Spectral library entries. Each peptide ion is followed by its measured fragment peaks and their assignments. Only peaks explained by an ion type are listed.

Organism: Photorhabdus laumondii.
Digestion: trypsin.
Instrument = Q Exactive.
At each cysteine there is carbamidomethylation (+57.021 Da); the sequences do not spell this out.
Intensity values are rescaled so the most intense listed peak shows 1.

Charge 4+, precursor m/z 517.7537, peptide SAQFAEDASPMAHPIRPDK
1161.623 : 0.076 <y10>; 1064.578 : 0.062 <y9>; 933.528 : 0.149 <y8>;
862.492 : 0.227 <y7>; 782.381 : 0.086 <y14++>; 773.381 : 0.069 <y14-H2O++>;
749.311 : 0.117 <b7>; 725.431 : 0.973 <y6>; 718.363 : 0.161 <y13++ isotope>;
717.862 : 0.152 <y13++>; 660.350 : 0.129 <y12++>; 624.830 : 0.301 <y11++>;
581.314 : 1.000 <y10++>; 579.327 : 0.127 <int PIRPD>; 532.788 : 0.163 <y9++>;
505.240 : 0.123 <b5>; 467.269 : 0.076 <y8++>; 463.183 : 0.066 <int FAED>;
437.197 : 0.132 <int PMAH>; 434.203 : 0.137 <b4>; 431.749 : 0.138 <y7++>;
406.208 : 0.059 <a4>; 387.878 : 0.226 <y10+++>; 363.219 : 0.089 <y6++>;
359.197 : 0.062 <y3>; 316.117 : 0.081 <int AED>; 300.138 : 0.097 <int PMA>;
287.135 : 0.250 <b3>; 276.134 : 0.054 <int QF>; 245.077 : 0.056 <int ED>;
229.101 : 0.079 <int PM>; 227.066 : 0.054 <int ED-H2O>; 219.113 : 0.088 <int FA>;
209.104 : 0.095 <int AH>; 201.106 : 0.094 <int PM-CO>; 201.087 : 0.133 <int AE>;
191.117 : 0.086 <int FA-CO>; 187.072 : 0.074 <int DA>; 173.092 : 0.076 <int AE-CO>;
159.077 : 0.298 <b2>; 147.113 : 0.114 <y1>
ID confidence: high

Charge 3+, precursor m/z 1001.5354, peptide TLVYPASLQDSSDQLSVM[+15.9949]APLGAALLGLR
1687.826 : 0.029 <b16-H2O>; 1618.800 : 0.038 <b15>; 1505.719 : 0.053 <b14>;
1497.893 : 0.028 <y15>; 1384.809 : 0.149 <y14>; 1320.806 : 0.062 <y14-CH4SO>;
1297.770 : 0.083 <y13>; 1263.671 : 0.050 <y25++>; 1233.776 : 0.036 <y13-CH4SO>;
1198.701 : 0.321 <y12>; 1134.702 : 0.138 <y12-CH4SO>; 1051.664 : 0.353 <y11>;
980.627 : 1.000 <y10>; 973.540 : 0.037 <b9>; 883.573 : 0.074 <y9>;
845.487 : 0.036 <b8>; 770.489 : 0.249 <y8>; 732.395 : 0.034 <b7>;
713.470 : 0.055 <y7>; 645.363 : 0.034 <b6>; 642.432 : 0.087 <y6>;
612.300 : 0.063 <int PASLQD>; 571.394 : 0.052 <y5>; 526.337 : 0.049 <y11++>;
497.272 : 0.045 <int PASLQ>; 490.817 : 0.154 <y10++>; 477.272 : 0.137 <b4>;
458.310 : 0.064 <y4>; 449.277 : 0.061 <a4>; 345.225 : 0.125 <y3>;
334.144 : 0.068 <int SVM[+15.9949]>; 318.149 : 0.030 <int VM[+15.9949]A>; 314.208 : 0.424 <b3>;
288.203 : 0.027 <y2>; 284.197 : 0.027 <int LLG>; 247.111 : 0.049 <int VM[+15.9949]>;
244.093 : 0.029 <int QD>; 219.080 : 0.042 <int M[+15.9949]A>; 215.139 : 0.370 <b2>;
213.160 : 0.039 <int LV>; 211.144 : 0.031 <int PL>
ID confidence: high

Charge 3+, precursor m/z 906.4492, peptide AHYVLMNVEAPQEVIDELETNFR
1660.818 : 0.052 <y14>; 1589.785 : 0.349 <y13>; 1581.781 : 0.044 <b14>;
1492.728 : 0.077 <y12>; 1482.700 : 0.054 <b13>; 1475.707 : 0.056 <y12-NH3>;
1364.671 : 0.293 <y11>; 1346.659 : 0.043 <y11-H2O>; 1235.629 : 0.354 <y10>;
1136.559 : 0.908 <y9>; 1128.553 : 0.787 <b10>; 1118.556 : 0.042 <y9-H2O>;
1111.532 : 0.104 <b10-NH3>; 1110.547 : 0.040 <b10-H2O>; 1100.556 : 0.040 <a10>;
1057.514 : 0.399 <b9>; 1040.489 : 0.060 <b9-NH3>; 1023.475 : 1.000 <y8>;
1005.464 : 0.046 <y8-H2O>; 928.472 : 0.381 <b8>; 908.448 : 0.360 <y7>;
900.483 : 0.042 <a8>; 890.435 : 0.056 <y7-H2O>; 829.403 : 0.400 <b7>;
811.390 : 0.038 <b7-H2O>; 795.394 : 0.333 <y13++>; 791.392 : 0.044 <b14++>;
786.884 : 0.129 <y13-NH3++>; 786.391 : 0.048 <y13-H2O++>; 779.405 : 0.352 <y6>;
741.856 : 0.123 <b13++>; 715.360 : 0.233 <b6>; 682.340 : 0.108 <int PQEVID>;
666.321 : 0.439 <y5>; 584.320 : 0.299 <b5>; 567.315 : 0.076 <int PQEVI>;
537.280 : 0.349 <y4>; 529.259 : 0.037 <b9++>; 471.236 : 0.223 <b4>;
464.740 : 0.059 <b8++>; 454.230 : 0.292 <int PQEV>; 436.230 : 0.121 <y3>;
426.198 : 0.074 <int EAPQ>; 415.204 : 0.038 <b7++>; 372.166 : 0.208 <b3>;
358.158 : 0.049 <int IDE>; 357.177 : 0.036 <int QEV>; 355.161 : 0.682 <int PQE>;
343.163 : 0.040 <int NVE>; 322.188 : 0.098 <y2>; 297.156 : 0.036 <int APQ>;
258.109 : 0.041 <int QE>; 229.118 : 0.093 <int VE>; 226.119 : 0.453 <int PQ>;
214.119 : 0.039 <int NV>; 209.104 : 0.110 <b2>; 198.124 : 0.064 <int PQ-CO>
ID confidence: high